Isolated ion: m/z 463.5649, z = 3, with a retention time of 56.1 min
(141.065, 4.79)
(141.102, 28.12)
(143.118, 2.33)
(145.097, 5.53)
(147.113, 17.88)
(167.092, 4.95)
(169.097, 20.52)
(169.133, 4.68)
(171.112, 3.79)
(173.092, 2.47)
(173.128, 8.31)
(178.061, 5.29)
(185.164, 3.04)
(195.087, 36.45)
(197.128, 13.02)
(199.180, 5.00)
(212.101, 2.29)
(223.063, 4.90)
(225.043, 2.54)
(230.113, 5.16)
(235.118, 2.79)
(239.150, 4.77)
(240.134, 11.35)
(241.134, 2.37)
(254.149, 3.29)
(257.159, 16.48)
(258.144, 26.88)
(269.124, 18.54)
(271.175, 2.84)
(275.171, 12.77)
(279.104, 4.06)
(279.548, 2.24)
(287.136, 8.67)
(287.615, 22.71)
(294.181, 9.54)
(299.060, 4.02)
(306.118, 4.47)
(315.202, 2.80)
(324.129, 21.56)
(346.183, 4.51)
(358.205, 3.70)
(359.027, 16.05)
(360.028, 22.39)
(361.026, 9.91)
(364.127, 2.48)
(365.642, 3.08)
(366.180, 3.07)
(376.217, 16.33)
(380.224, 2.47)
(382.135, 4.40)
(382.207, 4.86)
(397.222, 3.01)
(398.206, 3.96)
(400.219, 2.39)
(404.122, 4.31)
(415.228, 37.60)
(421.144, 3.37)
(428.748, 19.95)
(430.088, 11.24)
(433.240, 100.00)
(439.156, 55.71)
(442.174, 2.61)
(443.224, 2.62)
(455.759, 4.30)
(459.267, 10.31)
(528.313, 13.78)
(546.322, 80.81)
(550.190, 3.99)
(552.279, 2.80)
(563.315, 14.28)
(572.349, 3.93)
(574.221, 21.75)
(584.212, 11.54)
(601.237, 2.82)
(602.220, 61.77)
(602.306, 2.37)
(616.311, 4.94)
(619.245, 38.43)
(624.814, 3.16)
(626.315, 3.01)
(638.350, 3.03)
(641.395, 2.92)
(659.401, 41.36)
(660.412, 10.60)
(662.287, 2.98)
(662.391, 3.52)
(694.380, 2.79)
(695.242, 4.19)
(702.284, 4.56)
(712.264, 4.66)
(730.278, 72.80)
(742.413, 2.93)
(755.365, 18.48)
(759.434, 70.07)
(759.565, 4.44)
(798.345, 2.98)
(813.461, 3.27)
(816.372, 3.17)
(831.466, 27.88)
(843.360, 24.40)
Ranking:
1. GHEDYQIIGTQK: 99%
Molecular formula: C60H93N17O21 | Matched intensity: 58% | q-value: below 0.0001 | Source protein: UDP-N-acetylmuramoyl-L-alanyl-D-glutamate--2,6-diaminopimelate ligase (murE, Q6MIF4) | Species: Bdellovibrio bacteriovorus | Measured neutral mass: 1387.673 Da | Order taken from the database: G1-H2
Annotation:
y1 +K: 147.113
y2 +Q: 275.171
y3 +T: 376.217
y4 +G: 433.240
y5 +I: 546.322
y6 +I: 659.401
b2 +GH: 195.087
b3 +E: 324.129
b4 +D: 439.156
b5 +Y: 602.220
b6 +Q: 730.278
b6++: 365.642
b7 +I: 843.360
y2-H2O: 257.159
y2-NH3: 258.144
y3-H2O: 358.205
y4-H2O: 415.228
y5-H2O: 528.313
y6-H2O: 641.395
b3-H2O: 306.118
b4-H2O: 421.144
b5-H2O: 584.212
b6-H2O: 712.264
a2: 167.092
a5: 574.221
a6: 702.284
int(IG-CO): 143.118
int(IG): 171.112
int(TQ-H2O): 212.101
int(TQ): 230.113
int(GTQ-H2O): 269.124
int(GTQ): 287.136
int(HED-H2O): 364.127
int(HED): 382.135
int(IGTQ): 400.219

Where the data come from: The study tests whether the histone-fold protein Bd0055 is an abundant chromatin component in the predatory bacterium Bdellovibrio bacteriovorus. Label-free proteomics was done on whole cell extracts of attack-phase cells and on sucrose-gradient fractions (soluble top fraction versus nucleoid fraction) to measure protein abundance and nucleoid enrichment. This deposit holds whole cell extract runs and top-fraction runs, each in duplicate. Sample details: organism: Bdellovibrio bacteriovorus; material: cells; extract: whole cell extract; method: Q Exactive, HCD, 120 min gradient. Proteins were proteolysed with trypsin. Fragmentation = HCD.